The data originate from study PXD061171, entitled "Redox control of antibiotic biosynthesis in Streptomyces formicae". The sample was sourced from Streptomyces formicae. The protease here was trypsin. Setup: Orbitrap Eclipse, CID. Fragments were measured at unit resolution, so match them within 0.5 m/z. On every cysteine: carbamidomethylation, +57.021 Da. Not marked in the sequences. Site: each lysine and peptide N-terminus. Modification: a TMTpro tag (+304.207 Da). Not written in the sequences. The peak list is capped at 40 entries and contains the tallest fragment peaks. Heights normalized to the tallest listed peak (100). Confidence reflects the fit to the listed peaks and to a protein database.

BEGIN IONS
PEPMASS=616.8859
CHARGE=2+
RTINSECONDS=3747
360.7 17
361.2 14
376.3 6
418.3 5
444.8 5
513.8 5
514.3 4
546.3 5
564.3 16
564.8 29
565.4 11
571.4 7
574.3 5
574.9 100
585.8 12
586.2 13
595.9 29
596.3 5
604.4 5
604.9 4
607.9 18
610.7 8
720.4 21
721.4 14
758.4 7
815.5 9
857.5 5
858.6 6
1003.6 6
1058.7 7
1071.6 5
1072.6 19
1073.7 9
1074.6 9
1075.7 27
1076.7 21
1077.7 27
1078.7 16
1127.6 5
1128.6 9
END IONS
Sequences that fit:
1. AVVLGGGISR | 0.90
PTMs: only the fixed ones | Molecular formula: C48[13C]7H98N14[15N]2O15 | Calculated monoisotopic mass: 1231.7573 Da | Species: Streptomyces formicae | Measured neutral mass: 1231.757 Da
Fragment annotation: y8 (758.4), y9 (857.5), b1 (376.3), b3 (574.3), b7 (858.6), b9 (1058.7), prec-H2O++ (607.9)